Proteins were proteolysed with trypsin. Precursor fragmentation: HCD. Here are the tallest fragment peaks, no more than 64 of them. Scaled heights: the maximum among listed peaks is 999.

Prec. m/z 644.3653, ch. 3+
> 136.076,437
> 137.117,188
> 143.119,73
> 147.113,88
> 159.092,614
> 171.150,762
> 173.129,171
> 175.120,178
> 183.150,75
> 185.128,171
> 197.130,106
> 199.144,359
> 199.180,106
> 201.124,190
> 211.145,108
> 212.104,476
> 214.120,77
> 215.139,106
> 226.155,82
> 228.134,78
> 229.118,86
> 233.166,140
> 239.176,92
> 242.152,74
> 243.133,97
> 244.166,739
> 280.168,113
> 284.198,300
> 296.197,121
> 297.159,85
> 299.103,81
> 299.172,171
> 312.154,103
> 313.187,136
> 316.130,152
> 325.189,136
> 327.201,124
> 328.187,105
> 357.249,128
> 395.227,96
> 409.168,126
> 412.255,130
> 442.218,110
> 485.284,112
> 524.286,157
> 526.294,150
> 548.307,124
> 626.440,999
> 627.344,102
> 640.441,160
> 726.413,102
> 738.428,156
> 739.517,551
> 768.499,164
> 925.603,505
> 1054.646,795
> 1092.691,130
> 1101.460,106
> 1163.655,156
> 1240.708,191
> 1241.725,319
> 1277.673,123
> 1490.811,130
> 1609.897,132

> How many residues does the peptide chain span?
A total of 15 residues.

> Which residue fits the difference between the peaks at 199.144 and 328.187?
That is a gap of 129.043, so it matches glutamate (E) (residue mass 129.043).

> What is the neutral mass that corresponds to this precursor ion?
A neutral mass of 1930.074 Da follows from (m/z − 1.00728) × 3.

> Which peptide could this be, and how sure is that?
VVELSYWEWLPLLKR
Assignment confidence: 0.99
Other possibilities: -

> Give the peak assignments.
  136.08 imm. Y
  159.09 imm. W
  171.15 a2
  173.13 LS-CO internal
  175.12 y1
  183.15 LP-CO internal
  199.14 b2
  201.12 LS internal
  211.15 LP internal
  215.14 EL-CO internal
  229.12 VE internal
  243.13 EL internal
  316.13 WE internal
  328.19 b3
  626.44 y5
  739.52 y6
  925.60 y7
  1054.65 y8
  1240.71 y9
  1490.81 y11

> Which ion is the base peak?
The signal at m/z 626.440 is annotated y5: the last 5 residues (PLLKR), charge 1+.

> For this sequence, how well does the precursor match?
Taking 644.3645 as the calculated m/z, the error equals +1.2 ppm.